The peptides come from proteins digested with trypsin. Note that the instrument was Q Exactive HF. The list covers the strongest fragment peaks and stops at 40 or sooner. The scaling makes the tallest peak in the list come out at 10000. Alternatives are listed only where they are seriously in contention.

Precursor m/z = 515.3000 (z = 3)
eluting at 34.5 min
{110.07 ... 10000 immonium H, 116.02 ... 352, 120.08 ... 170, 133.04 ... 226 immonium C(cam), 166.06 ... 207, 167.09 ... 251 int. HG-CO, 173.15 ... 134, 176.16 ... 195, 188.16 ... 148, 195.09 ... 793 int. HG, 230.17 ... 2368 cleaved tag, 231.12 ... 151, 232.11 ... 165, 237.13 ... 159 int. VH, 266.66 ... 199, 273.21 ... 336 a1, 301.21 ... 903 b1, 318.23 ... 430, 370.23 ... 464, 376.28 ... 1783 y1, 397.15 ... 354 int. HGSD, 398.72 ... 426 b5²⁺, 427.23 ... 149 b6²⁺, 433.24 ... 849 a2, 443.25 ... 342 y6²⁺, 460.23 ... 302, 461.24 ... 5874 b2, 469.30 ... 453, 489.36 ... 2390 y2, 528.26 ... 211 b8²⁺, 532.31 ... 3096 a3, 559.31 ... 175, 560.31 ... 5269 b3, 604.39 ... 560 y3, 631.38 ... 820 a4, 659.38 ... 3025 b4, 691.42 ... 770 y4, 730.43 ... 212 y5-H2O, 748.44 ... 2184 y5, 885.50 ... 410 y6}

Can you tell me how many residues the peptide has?
10 amino acid residues.

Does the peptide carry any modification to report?
Yes. Present: a TMT 6/10/11-plex tag on the N-terminus, carbamidomethylation on C2 and a TMT 6/10/11-plex tag on K10.

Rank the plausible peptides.
  (tmt)-AC(cam)VVHGSDLK(tmt) - highly likely

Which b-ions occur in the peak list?
b1, b2, b3, b4, b5, b6 and b8.

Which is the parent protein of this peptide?
Sodium/potassium-transporting ATPase subunit alpha-1 (Atp1a1, Q8VDN2), residues 662 to 671; it is shared, with other genes numbering 1.

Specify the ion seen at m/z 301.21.
That's b1 at m/z 301.21, in other words the first residue (A), charge 1+.